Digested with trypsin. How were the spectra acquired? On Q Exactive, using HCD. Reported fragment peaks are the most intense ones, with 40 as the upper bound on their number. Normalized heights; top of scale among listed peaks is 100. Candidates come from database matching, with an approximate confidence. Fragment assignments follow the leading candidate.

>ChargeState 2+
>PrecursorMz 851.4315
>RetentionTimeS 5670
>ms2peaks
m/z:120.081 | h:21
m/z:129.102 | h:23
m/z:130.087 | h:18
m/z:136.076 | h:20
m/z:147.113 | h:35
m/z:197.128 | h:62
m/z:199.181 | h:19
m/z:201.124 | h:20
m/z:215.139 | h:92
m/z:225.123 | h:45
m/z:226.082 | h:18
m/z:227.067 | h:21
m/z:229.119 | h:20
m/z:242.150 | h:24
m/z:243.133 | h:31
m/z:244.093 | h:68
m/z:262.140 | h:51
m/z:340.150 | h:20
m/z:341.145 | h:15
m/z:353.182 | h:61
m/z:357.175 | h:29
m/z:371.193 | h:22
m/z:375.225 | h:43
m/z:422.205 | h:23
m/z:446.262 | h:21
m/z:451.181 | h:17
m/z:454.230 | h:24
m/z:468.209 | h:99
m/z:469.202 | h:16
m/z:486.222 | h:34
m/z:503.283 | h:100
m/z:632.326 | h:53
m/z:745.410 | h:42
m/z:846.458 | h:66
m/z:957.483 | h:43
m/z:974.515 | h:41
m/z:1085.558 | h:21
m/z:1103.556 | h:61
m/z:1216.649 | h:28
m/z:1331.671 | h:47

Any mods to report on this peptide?
No, none to report.

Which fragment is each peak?
147.113 y1+ +K, 262.140 y2+ +D, 375.225 y3+ +L, 446.262 y4+ +A, 503.283 y5+ +G, 632.326 y6+ +E, 745.410 y7+ +L, 846.458 y8+ +T, 974.515 y9+ +Q, 1103.556 y10+ +E, 1216.649 y11+ +L, 1331.671 y12+ +D, 243.133 b2+ +EL, 371.193 b3+ +Q, 486.222 b4+ +D, 129.102 y1-H2O+, 130.087 y1-NH3+, 957.483 y9-NH3+, 1085.558 y10-H2O+, 225.123 b2-H2O+, 353.182 b3-H2O+, 468.209 b4-H2O+, 215.139 a2+, 201.124 internal DL-CO, 229.119 internal DL, 242.150 internal LQ, 244.093 internal QD, 357.175 internal LQD

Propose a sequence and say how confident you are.
1. ELQDLEQTLEGALDK [0.99]